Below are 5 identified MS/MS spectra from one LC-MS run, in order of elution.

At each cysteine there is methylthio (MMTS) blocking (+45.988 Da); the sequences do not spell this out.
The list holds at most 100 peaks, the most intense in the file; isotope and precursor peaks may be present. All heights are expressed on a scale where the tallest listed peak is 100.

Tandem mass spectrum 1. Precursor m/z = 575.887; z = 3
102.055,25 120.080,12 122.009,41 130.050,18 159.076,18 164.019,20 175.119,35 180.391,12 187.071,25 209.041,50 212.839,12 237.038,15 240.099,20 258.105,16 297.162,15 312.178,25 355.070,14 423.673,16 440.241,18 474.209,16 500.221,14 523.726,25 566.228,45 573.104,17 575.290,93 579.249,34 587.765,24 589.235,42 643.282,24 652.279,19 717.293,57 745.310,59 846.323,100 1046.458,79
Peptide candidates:
- CSGEEQSLEQCQHR, high
Chemical formula: C64H104N22O26S4; Cleavages seen: 10 of 13; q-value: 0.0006; Protein's organism: Homo sapiens
Fragment annotation: 102.055 [E immonium], 122.009 [a1], 159.076 [int GE-CO], 175.119 [y1], 187.071 [int GE], 209.041 [a2], 237.038 [b2], 312.178 [y2], 423.673 [y6 2+], 440.241 [y3], 523.726 [y8 2+], 579.249 [y9-NH3 2+], 587.765 [y9 2+], 589.235 [y4], 643.282 [y10-H2O 2+], 652.279 [y10 2+], 717.293 [y5], 745.310 [y12 2+], 846.323 [y6], 1046.458 [y8]

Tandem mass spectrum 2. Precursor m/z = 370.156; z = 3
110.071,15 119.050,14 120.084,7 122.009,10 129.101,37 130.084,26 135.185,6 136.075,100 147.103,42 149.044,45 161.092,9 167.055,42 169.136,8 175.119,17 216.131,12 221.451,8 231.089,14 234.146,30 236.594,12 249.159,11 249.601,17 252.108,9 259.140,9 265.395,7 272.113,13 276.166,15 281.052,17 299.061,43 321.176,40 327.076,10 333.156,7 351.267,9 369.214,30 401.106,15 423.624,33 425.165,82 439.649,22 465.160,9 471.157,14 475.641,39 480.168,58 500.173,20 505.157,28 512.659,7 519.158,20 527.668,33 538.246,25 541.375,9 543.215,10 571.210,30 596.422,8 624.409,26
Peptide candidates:
- GGHCVALCTR, high
Chemical formula: C42H73N15O12S4; Cleavages seen: 7 of 9; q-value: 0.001; Protein's organism: Homo sapiens
Fragment annotation: 110.071 [H immonium], 175.119 [y1], 252.108 [b3], 259.140 [y2-NH3], 276.166 [y2], 401.106 [b4], 425.165 [y3], 500.173 [b5], 538.246 [y4], 543.215 [a6], 571.210 [b6]

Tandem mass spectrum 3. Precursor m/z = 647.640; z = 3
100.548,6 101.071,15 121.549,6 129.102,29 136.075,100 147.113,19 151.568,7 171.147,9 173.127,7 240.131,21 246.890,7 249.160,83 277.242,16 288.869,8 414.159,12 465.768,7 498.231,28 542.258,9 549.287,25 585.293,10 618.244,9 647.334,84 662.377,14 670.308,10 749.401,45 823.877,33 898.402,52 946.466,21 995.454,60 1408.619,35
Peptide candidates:
- YIQKPDNSPCSITDSVK, fairly high
Chemical formula: C82H133N21O29S2; Cleavages seen: 7 of 16; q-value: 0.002; Protein's organism: Homo sapiens
Fragment annotation: 101.071 [Q immonium], 129.102 [y1-H2O], 136.075 [Y immonium], 147.113 [y1], 249.160 [a2], 414.159 [int PDNS], 498.231 [y9 2+], 549.287 [y5], 662.377 [y6], 749.401 [y7], 823.877 [y15-H2O 2+], 898.402 [y8], 946.466 [b8], 995.454 [y9], 1408.619 [y13]

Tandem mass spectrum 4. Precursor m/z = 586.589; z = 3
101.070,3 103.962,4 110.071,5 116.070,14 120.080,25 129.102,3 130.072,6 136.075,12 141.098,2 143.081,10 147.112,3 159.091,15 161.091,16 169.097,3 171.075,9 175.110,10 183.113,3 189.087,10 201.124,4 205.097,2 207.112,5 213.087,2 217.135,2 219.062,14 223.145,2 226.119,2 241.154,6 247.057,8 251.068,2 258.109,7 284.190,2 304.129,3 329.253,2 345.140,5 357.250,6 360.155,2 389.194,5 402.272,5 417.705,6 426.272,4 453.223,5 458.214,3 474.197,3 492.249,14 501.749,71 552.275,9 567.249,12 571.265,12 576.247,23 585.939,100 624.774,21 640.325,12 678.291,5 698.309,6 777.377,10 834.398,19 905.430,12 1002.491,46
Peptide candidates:
- STSSFPCPAGHFNGFR, high
Chemical formula: C77H108N22O22S2; Cleavages seen: 9 of 15; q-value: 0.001; Protein's organism: Homo sapiens
Fragment annotation: 110.071 [H immonium], 120.080 [F immonium], 161.091 [a2], 169.097 [int PA], 171.075 [b2-H2O], 189.087 [b2], 205.097 [int GF], 219.062 [int PC-CO], 226.119 [int PAG], 247.057 [int PC], 258.109 [b3-H2O], 345.140 [b4-H2O], 389.194 [y6 2+], 417.705 [y7 2+], 453.223 [y8 2+], 501.749 [y9 2+], 576.247 [y10 2+], 624.774 [y11 2+], 640.325 [y5], 698.309 [y12 2+], 777.377 [y6], 834.398 [y7], 905.430 [y8], 1002.491 [y9]

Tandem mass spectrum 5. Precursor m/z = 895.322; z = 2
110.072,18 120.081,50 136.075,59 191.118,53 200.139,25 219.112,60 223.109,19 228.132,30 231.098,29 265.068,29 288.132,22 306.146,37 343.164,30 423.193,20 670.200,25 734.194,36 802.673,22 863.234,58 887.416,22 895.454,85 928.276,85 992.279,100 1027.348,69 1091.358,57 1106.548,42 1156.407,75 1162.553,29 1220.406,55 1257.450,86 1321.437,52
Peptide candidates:
- AFSYTEVEECGCM[+15.9949]GR, high
Chemical formula: C71H108N18O26S5; Cleavages seen: 8 of 14; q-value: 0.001; Protein's organism: Homo sapiens
Fragment annotation: 120.081 [F immonium], 136.075 [Y immonium], 191.118 [a2], 219.112 [b2], 231.098 [int TE], 288.132 [b3-H2O], 306.146 [b3], 734.194 [y6], 863.234 [y7], 928.276 [y8-CH4SO], 992.279 [y8], 1027.348 [y9-CH4SO], 1091.358 [y9], 1220.406 [y10], 1321.437 [y11]

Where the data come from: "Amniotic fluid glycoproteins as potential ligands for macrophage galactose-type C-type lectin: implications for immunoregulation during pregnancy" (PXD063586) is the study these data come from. Species sampled: Homo sapiens. Experimental condition: material: amniotic fluid. The peptides come from proteins digested with trypsin. For these measurements the instrument was Orbitrap Exploris 480.